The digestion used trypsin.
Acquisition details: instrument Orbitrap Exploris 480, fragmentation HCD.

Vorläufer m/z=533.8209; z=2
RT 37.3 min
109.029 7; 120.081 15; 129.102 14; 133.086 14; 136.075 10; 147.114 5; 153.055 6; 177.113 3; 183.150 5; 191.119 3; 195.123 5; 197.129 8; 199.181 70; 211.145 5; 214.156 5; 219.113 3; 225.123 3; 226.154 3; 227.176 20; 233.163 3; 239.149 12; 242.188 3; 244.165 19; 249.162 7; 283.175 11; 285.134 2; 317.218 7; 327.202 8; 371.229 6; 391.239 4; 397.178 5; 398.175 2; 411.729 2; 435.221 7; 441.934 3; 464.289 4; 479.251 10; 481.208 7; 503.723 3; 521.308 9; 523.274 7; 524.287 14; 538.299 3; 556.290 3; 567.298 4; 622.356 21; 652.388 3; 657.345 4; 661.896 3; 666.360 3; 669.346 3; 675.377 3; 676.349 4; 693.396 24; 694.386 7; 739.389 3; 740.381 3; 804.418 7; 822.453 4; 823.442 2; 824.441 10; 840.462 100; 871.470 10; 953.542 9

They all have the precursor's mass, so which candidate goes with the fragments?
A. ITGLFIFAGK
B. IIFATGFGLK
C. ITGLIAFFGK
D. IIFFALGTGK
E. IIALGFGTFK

B, which is IIFATGFGLK. The counts of b and y ions that match are 2 for A, 9 for B, 2 for C, 6 for D and 4 for E.

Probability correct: 99%
Matched peaks: {"120.08": "imm F", "129.10": "y1-H2O", "147.11": "y1", "191.12": "int(FA-CO)", "199.18": "a2", "219.11": "int(FA)", "227.18": "b2", "242.19": "y2-H2O", "317.22": "y3", "411.73": "y8-H2O++", "464.29": "y4", "521.31": "y5", "622.36": "y6", "675.38": "y7-H2O", "693.40": "y7", "822.45": "y8-H2O", "823.44": "y8-NH3", "840.46": "y8", "953.54": "y9"}